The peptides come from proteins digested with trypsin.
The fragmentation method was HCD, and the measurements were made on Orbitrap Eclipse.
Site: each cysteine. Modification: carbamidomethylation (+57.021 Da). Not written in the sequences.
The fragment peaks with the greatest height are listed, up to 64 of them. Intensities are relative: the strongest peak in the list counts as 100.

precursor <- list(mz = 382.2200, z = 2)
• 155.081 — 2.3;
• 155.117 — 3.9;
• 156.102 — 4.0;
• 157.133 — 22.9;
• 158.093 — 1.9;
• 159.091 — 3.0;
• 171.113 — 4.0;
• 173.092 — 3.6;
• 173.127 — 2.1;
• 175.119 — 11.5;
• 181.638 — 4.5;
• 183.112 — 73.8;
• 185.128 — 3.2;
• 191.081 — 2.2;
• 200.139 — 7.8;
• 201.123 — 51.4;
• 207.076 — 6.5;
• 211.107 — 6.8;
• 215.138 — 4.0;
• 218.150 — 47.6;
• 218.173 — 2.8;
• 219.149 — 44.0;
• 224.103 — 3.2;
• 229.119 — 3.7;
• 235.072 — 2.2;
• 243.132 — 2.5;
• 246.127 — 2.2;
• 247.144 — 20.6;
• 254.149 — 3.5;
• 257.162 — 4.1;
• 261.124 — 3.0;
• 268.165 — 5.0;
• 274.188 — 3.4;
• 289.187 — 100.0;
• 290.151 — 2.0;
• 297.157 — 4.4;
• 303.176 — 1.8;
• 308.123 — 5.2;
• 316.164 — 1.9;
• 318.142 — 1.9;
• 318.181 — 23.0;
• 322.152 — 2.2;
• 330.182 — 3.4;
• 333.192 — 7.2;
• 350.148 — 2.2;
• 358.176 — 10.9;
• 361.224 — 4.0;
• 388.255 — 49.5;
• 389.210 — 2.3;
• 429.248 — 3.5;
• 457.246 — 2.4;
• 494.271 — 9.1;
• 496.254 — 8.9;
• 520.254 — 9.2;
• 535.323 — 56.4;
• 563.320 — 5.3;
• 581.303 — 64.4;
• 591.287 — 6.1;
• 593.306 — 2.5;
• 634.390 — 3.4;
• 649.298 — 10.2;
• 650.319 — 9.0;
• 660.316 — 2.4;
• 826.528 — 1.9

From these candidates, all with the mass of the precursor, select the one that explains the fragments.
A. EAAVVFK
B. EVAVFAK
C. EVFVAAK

The answer is EVFVAAK, option C. b and y ions with a match: 1 for A, 5 for B and 7 for C.

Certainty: 99%
Assigned peaks:
y(3)	289.187
y(5)	535.323
a(2)	201.123
y(4)	388.255
y(2)	218.150
internal VF-28	219.149
internal FVA	318.181
internal VF	247.144
b(3)-18	358.176
y(2)-18	200.139
b(2)-18	211.107
y(5)^2	268.165
internal VA	171.113
b(2)	229.119
y(6)	634.390
b(4)-18	457.246